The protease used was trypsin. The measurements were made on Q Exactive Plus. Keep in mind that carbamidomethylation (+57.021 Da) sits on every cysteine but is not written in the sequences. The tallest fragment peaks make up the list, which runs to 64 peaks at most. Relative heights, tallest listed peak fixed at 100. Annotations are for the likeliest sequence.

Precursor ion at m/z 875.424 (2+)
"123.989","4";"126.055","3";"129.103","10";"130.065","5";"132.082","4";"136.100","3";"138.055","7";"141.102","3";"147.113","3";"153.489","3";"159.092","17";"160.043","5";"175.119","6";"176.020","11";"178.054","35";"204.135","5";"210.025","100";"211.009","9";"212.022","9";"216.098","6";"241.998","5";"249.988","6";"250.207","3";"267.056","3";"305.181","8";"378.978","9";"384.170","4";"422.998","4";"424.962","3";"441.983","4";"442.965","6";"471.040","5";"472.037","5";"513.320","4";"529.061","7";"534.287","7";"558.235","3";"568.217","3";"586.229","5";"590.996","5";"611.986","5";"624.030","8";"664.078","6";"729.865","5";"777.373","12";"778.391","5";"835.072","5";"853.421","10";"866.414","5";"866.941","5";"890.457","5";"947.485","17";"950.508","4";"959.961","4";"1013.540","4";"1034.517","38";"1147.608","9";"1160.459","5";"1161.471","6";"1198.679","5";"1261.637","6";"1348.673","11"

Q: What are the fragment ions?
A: y(1)+ +K 147.113, y(2)+ +G 204.135, y(3)+ +T 305.181, y(5)+ +TQ 534.287, y(7)+ +NE 777.373, y(8)+ +L 890.457, y(9)+ +G 947.485, y(10)+ +S 1034.517, y(12)+ +NL 1261.637, y(13)+ +S 1348.673, y(1)-H2O+ 129.103, y(14)-H2O++ 729.865, b(3)-H2O+ 384.170, b(5)-NH3+ 586.229, parent-H2O++ 866.414, immonium W 159.092

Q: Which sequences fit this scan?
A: WSQSNLSGLNETQTGK
Certainty: 99%

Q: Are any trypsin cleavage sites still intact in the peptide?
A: The peptide contains none.

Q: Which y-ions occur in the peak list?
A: y1, y2, y3, y5, y7, y8, y9, y10, y12 and y13.

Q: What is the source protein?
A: Breast cancer type 2 susceptibility protein homolog (Brca2, P97929), residues 387 to 402.

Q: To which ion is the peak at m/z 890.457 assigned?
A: The peak at m/z 890.457 belongs to y(8)+, i.e. the last 8 residues (LNETQTGK), charge 1+.